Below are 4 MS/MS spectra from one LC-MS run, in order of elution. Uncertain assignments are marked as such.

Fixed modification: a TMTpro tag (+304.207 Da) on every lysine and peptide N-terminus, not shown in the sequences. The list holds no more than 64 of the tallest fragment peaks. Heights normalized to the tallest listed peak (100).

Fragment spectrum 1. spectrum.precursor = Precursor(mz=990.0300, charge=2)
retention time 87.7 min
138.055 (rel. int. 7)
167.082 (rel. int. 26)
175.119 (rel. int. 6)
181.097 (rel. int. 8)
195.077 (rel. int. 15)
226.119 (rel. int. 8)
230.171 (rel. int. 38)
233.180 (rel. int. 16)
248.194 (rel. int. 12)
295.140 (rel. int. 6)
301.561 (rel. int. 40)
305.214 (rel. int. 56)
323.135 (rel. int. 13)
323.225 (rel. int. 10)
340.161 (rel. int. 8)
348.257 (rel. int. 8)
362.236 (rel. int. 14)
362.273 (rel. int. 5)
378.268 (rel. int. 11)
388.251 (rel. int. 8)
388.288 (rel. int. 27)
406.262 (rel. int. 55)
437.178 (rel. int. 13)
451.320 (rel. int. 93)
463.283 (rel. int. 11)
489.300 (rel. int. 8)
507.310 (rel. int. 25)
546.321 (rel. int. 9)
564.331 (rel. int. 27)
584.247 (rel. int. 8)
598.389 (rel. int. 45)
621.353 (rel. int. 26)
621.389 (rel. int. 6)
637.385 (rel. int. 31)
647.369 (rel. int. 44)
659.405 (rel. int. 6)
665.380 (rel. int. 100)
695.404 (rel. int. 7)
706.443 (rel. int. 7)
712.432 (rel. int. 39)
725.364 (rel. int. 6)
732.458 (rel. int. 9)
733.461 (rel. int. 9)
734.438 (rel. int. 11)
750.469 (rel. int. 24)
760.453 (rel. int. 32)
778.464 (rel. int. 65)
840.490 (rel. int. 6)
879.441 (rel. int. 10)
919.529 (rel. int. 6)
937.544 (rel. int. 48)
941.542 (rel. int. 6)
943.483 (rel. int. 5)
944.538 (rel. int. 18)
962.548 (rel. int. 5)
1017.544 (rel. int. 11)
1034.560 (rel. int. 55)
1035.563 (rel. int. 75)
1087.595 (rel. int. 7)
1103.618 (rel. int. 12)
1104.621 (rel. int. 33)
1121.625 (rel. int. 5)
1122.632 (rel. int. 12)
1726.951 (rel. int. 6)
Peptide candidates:
1. TTGTLPS(ph)PQNFK, firm
PTMs: phosphorylation on S7
Explained peaks:
138.055 (rel. int. 7) <unknown>
167.082 (rel. int. 26) <unknown>
175.119 (rel. int. 6) <unknown>
181.097 (rel. int. 8) <unknown>
195.077 (rel. int. 15) <unknown>
226.119 (rel. int. 8) <PQ internal>
230.171 (rel. int. 38) <unknown>
233.180 (rel. int. 16) <unknown>
248.194 (rel. int. 12) <unknown>
295.140 (rel. int. 6) <unknown>
301.561 (rel. int. 40) <unknown>
305.214 (rel. int. 56) <intact tag>
323.135 (rel. int. 13) <unknown>
323.225 (rel. int. 10) <unknown>
340.161 (rel. int. 8) <PQN internal>
348.257 (rel. int. 8) <unknown>
362.236 (rel. int. 14) <unknown>
362.273 (rel. int. 5) <unknown>
378.268 (rel. int. 11) <a1>
388.251 (rel. int. 8) <unknown>
388.288 (rel. int. 27) <unknown>
406.262 (rel. int. 55) <b1>
437.178 (rel. int. 13) <unknown>
451.320 (rel. int. 93) <y1>
463.283 (rel. int. 11) <unknown>
489.300 (rel. int. 8) <b2-H2O>
507.310 (rel. int. 25) <b2>
546.321 (rel. int. 9) <b3-H2O>
564.331 (rel. int. 27) <b3>
584.247 (rel. int. 8) <unknown>
598.389 (rel. int. 45) <y2>
621.353 (rel. int. 26) <unknown>
621.389 (rel. int. 6) <unknown>
637.385 (rel. int. 31) <a4>
647.369 (rel. int. 44) <b4-H2O>
659.405 (rel. int. 6) <unknown>
665.380 (rel. int. 100) <b4>
695.404 (rel. int. 7) <y3-NH3>
706.443 (rel. int. 7) <unknown>
712.432 (rel. int. 39) <y3>
725.364 (rel. int. 6) <unknown>
732.458 (rel. int. 9) <unknown>
733.461 (rel. int. 9) <unknown>
734.438 (rel. int. 11) <unknown>
750.469 (rel. int. 24) <a5>
760.453 (rel. int. 32) <b5-H2O>
778.464 (rel. int. 65) <b5>
840.490 (rel. int. 6) <y4>
879.441 (rel. int. 10) <unknown>
919.529 (rel. int. 6) <unknown>
937.544 (rel. int. 48) <y5>
941.542 (rel. int. 6) <unknown>
943.483 (rel. int. 5) <unknown>
944.538 (rel. int. 18) <b7-H3PO4>
962.548 (rel. int. 5) <unknown>
1017.544 (rel. int. 11) <unknown>
1034.560 (rel. int. 55) <unknown>
1035.563 (rel. int. 75) <unknown>
1087.595 (rel. int. 7) <unknown>
1103.618 (rel. int. 12) <y7-H3PO4>
1104.621 (rel. int. 33) <unknown>
1121.625 (rel. int. 5) <unknown>
1122.632 (rel. int. 12) <unknown>
1726.951 (rel. int. 6) <unknown>

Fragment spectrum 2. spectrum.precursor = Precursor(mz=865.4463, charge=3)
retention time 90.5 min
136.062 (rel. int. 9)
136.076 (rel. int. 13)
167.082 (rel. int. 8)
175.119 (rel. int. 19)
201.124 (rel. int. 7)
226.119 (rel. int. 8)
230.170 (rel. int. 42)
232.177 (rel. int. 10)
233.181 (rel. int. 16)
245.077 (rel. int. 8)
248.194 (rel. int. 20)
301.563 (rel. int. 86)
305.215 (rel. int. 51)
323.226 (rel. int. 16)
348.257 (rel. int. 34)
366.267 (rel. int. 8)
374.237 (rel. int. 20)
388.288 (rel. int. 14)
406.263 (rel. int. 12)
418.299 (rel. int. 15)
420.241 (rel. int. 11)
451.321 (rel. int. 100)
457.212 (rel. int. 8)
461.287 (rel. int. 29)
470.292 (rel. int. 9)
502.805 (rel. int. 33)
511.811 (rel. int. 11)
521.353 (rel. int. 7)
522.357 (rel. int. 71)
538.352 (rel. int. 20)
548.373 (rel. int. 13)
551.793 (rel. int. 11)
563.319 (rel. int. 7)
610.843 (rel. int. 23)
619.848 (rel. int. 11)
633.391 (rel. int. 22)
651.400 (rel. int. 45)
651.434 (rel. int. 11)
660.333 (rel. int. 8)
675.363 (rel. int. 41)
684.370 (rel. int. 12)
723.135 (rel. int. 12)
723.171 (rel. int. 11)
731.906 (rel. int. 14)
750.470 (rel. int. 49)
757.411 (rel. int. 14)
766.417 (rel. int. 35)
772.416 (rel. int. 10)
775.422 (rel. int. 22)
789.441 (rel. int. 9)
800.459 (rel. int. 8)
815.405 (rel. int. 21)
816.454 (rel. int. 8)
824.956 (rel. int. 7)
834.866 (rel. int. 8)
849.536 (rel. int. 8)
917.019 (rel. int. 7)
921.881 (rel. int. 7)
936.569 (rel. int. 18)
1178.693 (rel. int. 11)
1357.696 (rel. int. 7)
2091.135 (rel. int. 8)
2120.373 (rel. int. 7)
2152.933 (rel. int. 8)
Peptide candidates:
1. S(ph)KDT(ph)TDELSVVEAK, speculative
2. S(ph)KDTTDELS(ph)VVEAK, speculative
3. S(ph)KDTT(ph)DELSVVEAK, speculative
Localization is not certain.
Explained peaks for the first candidate:
136.062 (rel. int. 9) <unknown>
136.076 (rel. int. 13) <unknown>
167.082 (rel. int. 8) <unknown>
175.119 (rel. int. 19) <unknown>
201.124 (rel. int. 7) <unknown>
226.119 (rel. int. 8) <unknown>
230.170 (rel. int. 42) <unknown>
232.177 (rel. int. 10) <unknown>
233.181 (rel. int. 16) <unknown>
245.077 (rel. int. 8) <unknown>
248.194 (rel. int. 20) <unknown>
301.563 (rel. int. 86) <unknown>
305.215 (rel. int. 51) <intact tag>
323.226 (rel. int. 16) <unknown>
348.257 (rel. int. 34) <unknown>
366.267 (rel. int. 8) <unknown>
374.237 (rel. int. 20) <unknown>
388.288 (rel. int. 14) <unknown>
406.263 (rel. int. 12) <unknown>
418.299 (rel. int. 15) <unknown>
420.241 (rel. int. 11) <unknown>
451.321 (rel. int. 100) <y1>
457.212 (rel. int. 8) <unknown>
461.287 (rel. int. 29) <b3-H3PO4(2+)>
470.292 (rel. int. 9) <unknown>
502.805 (rel. int. 33) <unknown>
511.811 (rel. int. 11) <unknown>
521.353 (rel. int. 7) <unknown>
522.357 (rel. int. 71) <y2>
538.352 (rel. int. 20) <unknown>
548.373 (rel. int. 13) <unknown>
551.793 (rel. int. 11) <b4-H3PO4(2+)>
563.319 (rel. int. 7) <unknown>
610.843 (rel. int. 23) <unknown>
619.848 (rel. int. 11) <unknown>
633.391 (rel. int. 22) <y3-H2O>
651.400 (rel. int. 45) <y3>
651.434 (rel. int. 11) <unknown>
660.333 (rel. int. 8) <unknown>
675.363 (rel. int. 41) <unknown>
684.370 (rel. int. 12) <unknown>
723.135 (rel. int. 12) <unknown>
723.171 (rel. int. 11) <unknown>
731.906 (rel. int. 14) <unknown>
750.470 (rel. int. 49) <y4>
757.411 (rel. int. 14) <unknown>
766.417 (rel. int. 35) <unknown>
772.416 (rel. int. 10) <unknown>
775.422 (rel. int. 22) <unknown>
789.441 (rel. int. 9) <unknown>
800.459 (rel. int. 8) <unknown>
815.405 (rel. int. 21) <unknown>
816.454 (rel. int. 8) <unknown>
824.956 (rel. int. 7) <unknown>
834.866 (rel. int. 8) <unknown>
849.536 (rel. int. 8) <y5>
917.019 (rel. int. 7) <unknown>
921.881 (rel. int. 7) <unknown>
936.569 (rel. int. 18) <y6>
1178.693 (rel. int. 11) <y8>
1357.696 (rel. int. 7) <unknown>
2091.135 (rel. int. 8) <unknown>
2120.373 (rel. int. 7) <unknown>
2152.933 (rel. int. 8) <unknown>

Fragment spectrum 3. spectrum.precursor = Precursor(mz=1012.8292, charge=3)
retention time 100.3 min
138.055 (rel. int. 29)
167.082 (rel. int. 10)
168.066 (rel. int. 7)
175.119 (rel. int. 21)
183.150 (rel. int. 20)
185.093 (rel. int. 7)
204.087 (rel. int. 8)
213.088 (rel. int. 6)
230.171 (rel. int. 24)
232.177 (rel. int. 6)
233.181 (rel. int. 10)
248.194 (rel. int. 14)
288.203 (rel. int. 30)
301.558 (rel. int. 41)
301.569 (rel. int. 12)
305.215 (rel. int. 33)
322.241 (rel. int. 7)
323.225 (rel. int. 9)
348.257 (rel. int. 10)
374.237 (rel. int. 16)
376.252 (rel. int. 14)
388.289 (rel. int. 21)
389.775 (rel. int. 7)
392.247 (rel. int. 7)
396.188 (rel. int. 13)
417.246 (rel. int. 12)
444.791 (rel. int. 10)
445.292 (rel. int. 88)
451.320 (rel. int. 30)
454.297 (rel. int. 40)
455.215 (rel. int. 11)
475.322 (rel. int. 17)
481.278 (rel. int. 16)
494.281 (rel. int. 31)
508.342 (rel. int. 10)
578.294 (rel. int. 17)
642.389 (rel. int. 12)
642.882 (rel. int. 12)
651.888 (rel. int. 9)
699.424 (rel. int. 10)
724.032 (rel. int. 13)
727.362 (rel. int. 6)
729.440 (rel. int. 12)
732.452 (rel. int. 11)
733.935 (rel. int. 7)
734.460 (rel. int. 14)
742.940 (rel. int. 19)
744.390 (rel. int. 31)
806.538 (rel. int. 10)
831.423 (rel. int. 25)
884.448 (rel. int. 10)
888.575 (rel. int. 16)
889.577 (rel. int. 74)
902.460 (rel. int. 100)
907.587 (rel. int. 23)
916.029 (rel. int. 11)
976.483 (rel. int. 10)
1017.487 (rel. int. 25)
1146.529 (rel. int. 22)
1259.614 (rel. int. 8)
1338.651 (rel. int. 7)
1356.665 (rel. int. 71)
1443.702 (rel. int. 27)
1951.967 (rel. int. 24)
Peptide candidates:
1. SKT(ph)PPSNLS(ph)PIEDASPTEELR, fair
2. SKT(ph)PPS(ph)NLSPIEDASPTEELR, speculative
3. S(ph)KTPPSNLS(ph)PIEDASPTEELR, speculative
Localization is not certain.
Explained peaks for the first candidate:
138.055 (rel. int. 29) <unknown>
167.082 (rel. int. 10) <unknown>
168.066 (rel. int. 7) <unknown>
175.119 (rel. int. 21) <y1>
183.150 (rel. int. 20) <unknown>
185.093 (rel. int. 7) <unknown>
204.087 (rel. int. 8) <unknown>
213.088 (rel. int. 6) <unknown>
230.171 (rel. int. 24) <unknown>
232.177 (rel. int. 6) <unknown>
233.181 (rel. int. 10) <unknown>
248.194 (rel. int. 14) <unknown>
288.203 (rel. int. 30) <y2>
301.558 (rel. int. 41) <unknown>
301.569 (rel. int. 12) <unknown>
305.215 (rel. int. 33) <intact tag>
322.241 (rel. int. 7) <unknown>
323.225 (rel. int. 9) <unknown>
348.257 (rel. int. 10) <unknown>
374.237 (rel. int. 16) <unknown>
376.252 (rel. int. 14) <unknown>
388.289 (rel. int. 21) <unknown>
389.775 (rel. int. 7) <unknown>
392.247 (rel. int. 7) <b1>
396.188 (rel. int. 13) <PPSN internal>
417.246 (rel. int. 12) <y3>
444.791 (rel. int. 10) <unknown>
445.292 (rel. int. 88) <unknown>
451.320 (rel. int. 30) <unknown>
454.297 (rel. int. 40) <b3-H3PO4(2+)>
455.215 (rel. int. 11) <PIED internal>
475.322 (rel. int. 17) <unknown>
481.278 (rel. int. 16) <unknown>
494.281 (rel. int. 31) <b3-H2O(2+)>
508.342 (rel. int. 10) <unknown>
578.294 (rel. int. 17) <unknown>
642.389 (rel. int. 12) <unknown>
642.882 (rel. int. 12) <unknown>
651.888 (rel. int. 9) <b7-H3PO4(2+)>
699.424 (rel. int. 10) <unknown>
724.032 (rel. int. 13) <unknown>
727.362 (rel. int. 6) <y6-NH3>
729.440 (rel. int. 12) <unknown>
732.452 (rel. int. 11) <unknown>
733.935 (rel. int. 7) <unknown>
734.460 (rel. int. 14) <unknown>
742.940 (rel. int. 19) <unknown>
744.390 (rel. int. 31) <y6>
806.538 (rel. int. 10) <b2-H2O>
831.423 (rel. int. 25) <y7>
884.448 (rel. int. 10) <y8-H2O>
888.575 (rel. int. 16) <unknown>
889.577 (rel. int. 74) <unknown>
902.460 (rel. int. 100) <y8>
907.587 (rel. int. 23) <b3-H3PO4>
916.029 (rel. int. 11) <unknown>
976.483 (rel. int. 10) <unknown>
1017.487 (rel. int. 25) <y9>
1146.529 (rel. int. 22) <y10>
1259.614 (rel. int. 8) <y11>
1338.651 (rel. int. 7) <y12-H2O>
1356.665 (rel. int. 71) <y12>
1443.702 (rel. int. 27) <unknown>
1951.967 (rel. int. 24) <unknown>

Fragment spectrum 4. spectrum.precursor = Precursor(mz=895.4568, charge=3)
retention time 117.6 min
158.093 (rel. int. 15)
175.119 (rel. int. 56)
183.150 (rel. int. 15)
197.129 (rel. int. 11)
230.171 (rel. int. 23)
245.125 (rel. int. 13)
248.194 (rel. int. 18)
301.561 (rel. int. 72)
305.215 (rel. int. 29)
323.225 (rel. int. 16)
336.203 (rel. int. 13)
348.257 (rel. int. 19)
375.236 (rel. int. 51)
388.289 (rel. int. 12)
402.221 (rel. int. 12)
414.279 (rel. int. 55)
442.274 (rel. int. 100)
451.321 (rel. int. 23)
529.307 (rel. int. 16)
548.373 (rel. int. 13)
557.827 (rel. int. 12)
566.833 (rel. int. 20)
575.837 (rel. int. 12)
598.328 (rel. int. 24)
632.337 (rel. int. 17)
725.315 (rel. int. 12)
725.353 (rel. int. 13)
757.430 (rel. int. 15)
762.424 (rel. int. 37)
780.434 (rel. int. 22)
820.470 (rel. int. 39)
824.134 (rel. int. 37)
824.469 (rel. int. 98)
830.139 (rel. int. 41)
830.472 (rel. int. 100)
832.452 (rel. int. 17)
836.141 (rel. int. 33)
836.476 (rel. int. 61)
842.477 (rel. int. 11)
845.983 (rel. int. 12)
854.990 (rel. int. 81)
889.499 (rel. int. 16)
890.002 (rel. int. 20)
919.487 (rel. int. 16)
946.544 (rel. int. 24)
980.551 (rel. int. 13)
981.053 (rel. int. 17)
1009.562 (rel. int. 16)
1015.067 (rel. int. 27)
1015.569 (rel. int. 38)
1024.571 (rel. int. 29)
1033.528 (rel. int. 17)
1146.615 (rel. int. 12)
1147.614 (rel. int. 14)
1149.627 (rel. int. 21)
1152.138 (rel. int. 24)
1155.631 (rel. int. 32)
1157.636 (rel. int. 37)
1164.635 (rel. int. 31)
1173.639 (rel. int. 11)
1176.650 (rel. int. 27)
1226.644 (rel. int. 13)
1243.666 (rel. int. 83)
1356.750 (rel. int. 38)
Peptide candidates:
1. HSS(ph)IS(ph)PVRLPLNSSLGAELSR, good
2. HS(ph)SIS(ph)PVRLPLNSSLGAELSR, speculative
Localization is not certain.
PTMs: phosphorylation on S3 and phosphorylation on S5
Explained peaks for the first candidate:
158.093 (rel. int. 15) <y1-NH3>
175.119 (rel. int. 56) <y1>
183.150 (rel. int. 15) <unknown>
197.129 (rel. int. 11) <unknown>
230.171 (rel. int. 23) <unknown>
245.125 (rel. int. 13) <y2-NH3>
248.194 (rel. int. 18) <unknown>
301.561 (rel. int. 72) <unknown>
305.215 (rel. int. 29) <intact tag>
323.225 (rel. int. 16) <unknown>
336.203 (rel. int. 13) <unknown>
348.257 (rel. int. 19) <unknown>
375.236 (rel. int. 51) <y3>
388.289 (rel. int. 12) <unknown>
402.221 (rel. int. 12) <unknown>
414.279 (rel. int. 55) <a1>
442.274 (rel. int. 100) <b1>
451.321 (rel. int. 23) <unknown>
529.307 (rel. int. 16) <b2>
548.373 (rel. int. 13) <unknown>
557.827 (rel. int. 12) <unknown>
566.833 (rel. int. 20) <unknown>
575.837 (rel. int. 12) <unknown>
598.328 (rel. int. 24) <b3-H3PO4>
632.337 (rel. int. 17) <y6>
725.315 (rel. int. 12) <unknown>
725.353 (rel. int. 13) <unknown>
757.430 (rel. int. 15) <unknown>
762.424 (rel. int. 37) <unknown>
780.434 (rel. int. 22) <unknown>
820.470 (rel. int. 39) <unknown>
824.134 (rel. int. 37) <unknown>
824.469 (rel. int. 98) <unknown>
830.139 (rel. int. 41) <unknown>
830.472 (rel. int. 100) <unknown>
832.452 (rel. int. 17) <y8>
836.141 (rel. int. 33) <unknown>
836.476 (rel. int. 61) <unknown>
842.477 (rel. int. 11) <unknown>
845.983 (rel. int. 12) <y16-H2O(2+)>
854.990 (rel. int. 81) <y16(2+)>
889.499 (rel. int. 16) <y17-H3PO4(2+)>
890.002 (rel. int. 20) <y17-H3PO4(2+) 13C>
919.487 (rel. int. 16) <y9>
946.544 (rel. int. 24) <unknown>
980.551 (rel. int. 13) <unknown>
981.053 (rel. int. 17) <unknown>
1009.562 (rel. int. 16) <unknown>
1015.067 (rel. int. 27) <unknown>
1015.569 (rel. int. 38) <unknown>
1024.571 (rel. int. 29) <unknown>
1033.528 (rel. int. 17) <y10>
1146.615 (rel. int. 12) <y11>
1147.614 (rel. int. 14) <y11 13C>
1149.627 (rel. int. 21) <unknown>
1152.138 (rel. int. 24) <unknown>
1155.631 (rel. int. 32) <unknown>
1157.636 (rel. int. 37) <unknown>
1164.635 (rel. int. 31) <unknown>
1173.639 (rel. int. 11) <unknown>
1176.650 (rel. int. 27) <unknown>
1226.644 (rel. int. 13) <y12-NH3>
1243.666 (rel. int. 83) <y12>
1356.750 (rel. int. 38) <y13>

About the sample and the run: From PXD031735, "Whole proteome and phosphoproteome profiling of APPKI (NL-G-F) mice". Derived from Mus musculus. Recorded for this sample: material: brain. Protease for the digest: trypsin. MS2 spectra: HCD, acquired on Q Exactive HF.